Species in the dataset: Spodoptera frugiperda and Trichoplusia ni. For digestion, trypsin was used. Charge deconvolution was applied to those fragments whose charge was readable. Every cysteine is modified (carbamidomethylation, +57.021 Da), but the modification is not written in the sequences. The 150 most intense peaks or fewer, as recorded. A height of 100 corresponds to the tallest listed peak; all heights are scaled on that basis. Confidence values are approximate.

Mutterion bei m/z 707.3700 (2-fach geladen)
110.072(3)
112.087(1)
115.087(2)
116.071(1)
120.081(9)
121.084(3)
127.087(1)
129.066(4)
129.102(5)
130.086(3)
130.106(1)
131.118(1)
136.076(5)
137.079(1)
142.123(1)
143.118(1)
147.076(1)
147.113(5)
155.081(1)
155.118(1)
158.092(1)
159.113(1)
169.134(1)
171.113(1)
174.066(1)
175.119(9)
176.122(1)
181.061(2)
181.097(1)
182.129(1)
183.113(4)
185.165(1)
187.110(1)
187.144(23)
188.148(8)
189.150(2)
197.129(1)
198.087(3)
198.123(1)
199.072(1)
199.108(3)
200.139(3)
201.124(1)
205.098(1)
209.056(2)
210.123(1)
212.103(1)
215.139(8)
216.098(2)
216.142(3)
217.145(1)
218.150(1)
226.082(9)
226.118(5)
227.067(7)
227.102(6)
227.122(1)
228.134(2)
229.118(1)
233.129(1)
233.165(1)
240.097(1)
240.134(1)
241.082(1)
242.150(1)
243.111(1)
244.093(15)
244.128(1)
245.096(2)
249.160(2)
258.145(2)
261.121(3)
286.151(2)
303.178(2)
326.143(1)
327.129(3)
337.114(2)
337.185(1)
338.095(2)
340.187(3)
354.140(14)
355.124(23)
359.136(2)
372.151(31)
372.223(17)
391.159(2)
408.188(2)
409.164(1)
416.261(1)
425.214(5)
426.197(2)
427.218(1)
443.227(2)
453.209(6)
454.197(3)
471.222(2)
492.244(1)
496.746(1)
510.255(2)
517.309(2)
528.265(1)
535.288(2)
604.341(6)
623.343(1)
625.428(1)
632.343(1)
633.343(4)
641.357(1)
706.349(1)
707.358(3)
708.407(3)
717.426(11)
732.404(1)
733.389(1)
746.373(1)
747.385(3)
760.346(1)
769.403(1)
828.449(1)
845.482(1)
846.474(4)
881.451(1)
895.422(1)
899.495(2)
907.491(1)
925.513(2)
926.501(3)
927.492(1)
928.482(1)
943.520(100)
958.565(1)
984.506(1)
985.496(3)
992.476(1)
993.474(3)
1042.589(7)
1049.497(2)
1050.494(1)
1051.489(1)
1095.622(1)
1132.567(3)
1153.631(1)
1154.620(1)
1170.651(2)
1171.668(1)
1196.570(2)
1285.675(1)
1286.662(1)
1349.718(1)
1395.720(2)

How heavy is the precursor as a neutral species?
Computed: 1412.725 Da. Method: (m/z − 1.00728) × 2.

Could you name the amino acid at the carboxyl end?
R, that is, arginine.

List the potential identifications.
QDQVPELSTIQR
Assignment confidence: 99%

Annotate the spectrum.
y8 at 943.520, b3 at 372.151, b3-NH3 at 355.124, internal TI-CO at 187.144, b2 at 244.093, b3-H2O at 354.140, y6 at 717.426, y1 at 175.119, b2-H2O at 226.082, internal TI at 215.139, internal TI-CO+i at 188.148, y9 at 1042.589, b2-NH3 at 227.067, y5 at 604.341, internal PE at 227.102, b4-H2O at 453.209, y7 at 846.474, internal LS-H2O at 183.113, internal PEL at 340.187, internal QV-CO at 200.139, internal TI+i at 216.142, y8-NH3 at 926.501, b4-NH3 at 454.197, internal PE-CO at 199.108, y4 at 517.309, y10 at 1170.651, b2+i at 245.096, y8-H2O at 925.513, b4 at 471.222, a4 at 443.227, y2-NH3 at 286.151, internal QV at 228.134, a2 at 216.098, y2 at 303.178, internal TI-CO+2i at 189.150, internal LS at 201.124, y3 at 416.261, internal VP at 197.129, internal IQ at 242.150, internal PELS at 427.218, internal PELST at 528.265, y1-NH3 at 158.092, y10-NH3 at 1153.631, internal VP-CO at 169.134, internal TI+2i at 217.145, y11 at 1285.675, immonium R-NH3 at 112.087, y1+i at 176.122